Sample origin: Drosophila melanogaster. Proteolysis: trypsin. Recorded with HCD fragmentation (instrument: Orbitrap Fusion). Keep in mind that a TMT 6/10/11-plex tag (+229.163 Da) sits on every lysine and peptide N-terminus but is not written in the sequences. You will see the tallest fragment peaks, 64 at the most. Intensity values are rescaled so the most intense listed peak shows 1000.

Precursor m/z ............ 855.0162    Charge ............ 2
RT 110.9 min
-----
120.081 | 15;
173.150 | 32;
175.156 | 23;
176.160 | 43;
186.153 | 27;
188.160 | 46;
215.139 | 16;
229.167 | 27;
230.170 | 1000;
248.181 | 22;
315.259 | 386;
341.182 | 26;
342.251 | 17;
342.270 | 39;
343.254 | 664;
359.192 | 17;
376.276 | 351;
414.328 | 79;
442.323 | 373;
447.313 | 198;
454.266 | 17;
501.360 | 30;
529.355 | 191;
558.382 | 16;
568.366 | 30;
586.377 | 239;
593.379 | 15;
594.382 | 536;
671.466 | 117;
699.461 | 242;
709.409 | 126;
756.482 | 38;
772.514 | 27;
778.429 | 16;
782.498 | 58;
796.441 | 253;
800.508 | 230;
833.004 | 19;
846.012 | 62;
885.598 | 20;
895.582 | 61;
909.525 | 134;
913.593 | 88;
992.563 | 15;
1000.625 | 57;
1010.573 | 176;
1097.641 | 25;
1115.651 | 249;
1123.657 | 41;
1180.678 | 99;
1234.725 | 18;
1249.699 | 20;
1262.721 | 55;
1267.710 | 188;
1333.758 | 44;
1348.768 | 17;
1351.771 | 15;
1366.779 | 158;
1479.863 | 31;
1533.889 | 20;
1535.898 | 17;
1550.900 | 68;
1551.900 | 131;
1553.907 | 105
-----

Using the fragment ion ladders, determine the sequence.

Precursor: m/z 855.0162; charge: 2+; neutral mass: 1708.018 Da.

y ions: C-terminus first, starting mass water plus a proton (19.018):
y1 376.276: +357.258 = K(+229.16)
y2 447.313: +71.037 = A
y3 594.382: +147.069 = F
y4 709.409: +115.027 = D
y5 796.441: +87.032 = S
y6 909.525: +113.084 = L/I
y7 1010.573: +101.048 = T
y8 1123.657: +113.084 = L/I
y9 1180.678: +57.021 = G
y10 1267.710: +87.032 = S
y11 1366.779: +99.069 = V
From the last y ion to the whole peptide (MH+): 342.25 = L/I with the terminal +229.16

b series from the N-terminal end, starting value H+ (1.007):
b1 343.254: +342.247 = L/I with the terminal +229.16
b2 442.323: +99.069 = V
b3 529.355: +87.032 = S
b4 586.377: +57.022 = G
b5 699.461: +113.084 = L/I
b6 800.508: +101.047 = T
b7 913.593: +113.085 = L/I
b8 1000.625: +87.032 = S
b9 1115.651: +115.026 = D
b10 1262.721: +147.070 = F
b11 1333.758: +71.037 = A
From the last b ion to the whole peptide (MH+ - H2O): 357.26 = K(+229.16)

The peptide in the match is IVSGLTLSDFAK, at 1708.018 Da by calculation. Note that the steps do not separate L from I.

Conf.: almost certain, 99%
Interpreted peaks:
- 120.081: immonium F
- 215.139: internal-LT
- 230.170: intact tag
- 315.259: a1
- 343.254: b1
- 359.192: internal-SGLT
- 376.276: y1
- 414.328: a2
- 442.323: b2
- 447.313: y2
- 501.360: a3
- 529.355: b3
- 558.382: a4
- 568.366: b4-18
- 586.377: b4
- 594.382: y3
- 671.466: a5
- 699.461: b5
- 709.409: y4
- 772.514: a6
- 778.429: y5-18
- 782.498: b6-18
- 796.441: y5
- 800.508: b6
- 846.012: precursor-18^2+
- 885.598: a7
- 895.582: b7-18
- 909.525: y6
- 913.593: b7
- 992.563: y7-18
- 1000.625: b8
- 1010.573: y7
- 1097.641: b9-18
- 1115.651: b9
- 1123.657: y8
- 1180.678: y9
- 1234.725: a10
- 1249.699: y10-18
- 1262.721: b10
- 1267.710: y10
- 1333.758: b11
- 1348.768: y11-18
- 1366.779: y11